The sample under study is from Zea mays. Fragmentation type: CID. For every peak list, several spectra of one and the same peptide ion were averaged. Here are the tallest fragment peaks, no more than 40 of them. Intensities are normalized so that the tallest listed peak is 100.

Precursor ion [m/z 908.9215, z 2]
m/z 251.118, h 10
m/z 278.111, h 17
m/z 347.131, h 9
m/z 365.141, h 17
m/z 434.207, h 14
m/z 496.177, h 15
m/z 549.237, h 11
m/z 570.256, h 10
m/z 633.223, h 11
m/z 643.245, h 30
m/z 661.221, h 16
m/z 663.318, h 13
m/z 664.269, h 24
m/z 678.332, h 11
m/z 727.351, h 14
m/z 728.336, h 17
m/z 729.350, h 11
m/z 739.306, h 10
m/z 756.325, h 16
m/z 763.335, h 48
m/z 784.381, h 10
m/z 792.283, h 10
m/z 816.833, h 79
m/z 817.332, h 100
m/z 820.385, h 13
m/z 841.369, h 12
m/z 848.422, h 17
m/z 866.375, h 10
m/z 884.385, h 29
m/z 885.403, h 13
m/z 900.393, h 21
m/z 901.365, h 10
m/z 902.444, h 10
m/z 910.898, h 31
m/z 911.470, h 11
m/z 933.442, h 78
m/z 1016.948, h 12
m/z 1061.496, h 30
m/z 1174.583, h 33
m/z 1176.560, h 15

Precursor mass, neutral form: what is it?
In daltons, 1815.828, from (m/z − 1.00728) × 2.

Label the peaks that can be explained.
434.21 -> y3, 549.24 -> y4, 664.27 -> y5, 763.34 -> y6, 933.44 -> y8, 1061.50 -> y9, 1174.58 -> y10, 278.11 -> b2, 365.14 -> b3, 496.18 -> b4, 643.25 -> b5, 756.33 -> b6, 884.39 -> b7, 347.13 -> b3-H2O, 739.31 -> b6-NH3, 866.38 -> b7-H2O, 728.34 -> a6, 900.39 -> precursor-NH3++, 729.35 -> a6 isotope, 885.40 -> b7 isotope

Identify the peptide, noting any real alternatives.
NYSMFLQGIVDDQMR [very strong]

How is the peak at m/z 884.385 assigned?
The signal at m/z 884.385 corresponds to b7, namely the first 7 residues (NYSMFLQ), charge 1+.

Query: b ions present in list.
b2, b3, b4, b5, b6 and b7.

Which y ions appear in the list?
y3, y4, y5, y6, y8, y9 and y10.